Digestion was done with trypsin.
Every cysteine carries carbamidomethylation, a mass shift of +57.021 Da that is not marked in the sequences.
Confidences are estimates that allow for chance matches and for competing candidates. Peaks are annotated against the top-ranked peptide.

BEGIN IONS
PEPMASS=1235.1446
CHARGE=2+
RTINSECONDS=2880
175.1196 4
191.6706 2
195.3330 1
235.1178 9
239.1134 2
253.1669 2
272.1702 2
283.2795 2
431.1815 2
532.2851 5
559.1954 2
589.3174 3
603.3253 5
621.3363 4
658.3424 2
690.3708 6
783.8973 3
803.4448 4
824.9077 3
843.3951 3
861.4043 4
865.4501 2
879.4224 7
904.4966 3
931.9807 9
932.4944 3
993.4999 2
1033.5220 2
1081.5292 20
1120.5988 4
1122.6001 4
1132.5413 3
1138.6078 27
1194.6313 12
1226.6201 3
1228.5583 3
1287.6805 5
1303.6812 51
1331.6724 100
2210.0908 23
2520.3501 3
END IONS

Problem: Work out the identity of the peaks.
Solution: 589.3174 (y5); 690.3708 (y6 +T); 803.4448 (y7 +L); 904.4966 (y8 +T); 1138.6078 (y10 +PH); 603.3253 (b5); 865.4501 (b7 +VY); 1081.5292 (b9 +SE); 1194.6313 (b10 +L); 1331.6724 (b11 +H); 2210.0908 (b19); 1120.5988 (y10-H2O); 253.1669 (b2-NH3); 824.9077 (b14-H2O(2+)); 931.9807 (b16-H2O(2+)); 1303.6812 (a11); 1226.6201 (p-NH3(2+)); 235.1178 (HP internal); 239.1134 (HT internal); 621.3363 (PHTLTA internal)

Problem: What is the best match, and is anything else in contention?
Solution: {"IREFGVYSELHPHTLTAEEIK": "99%"}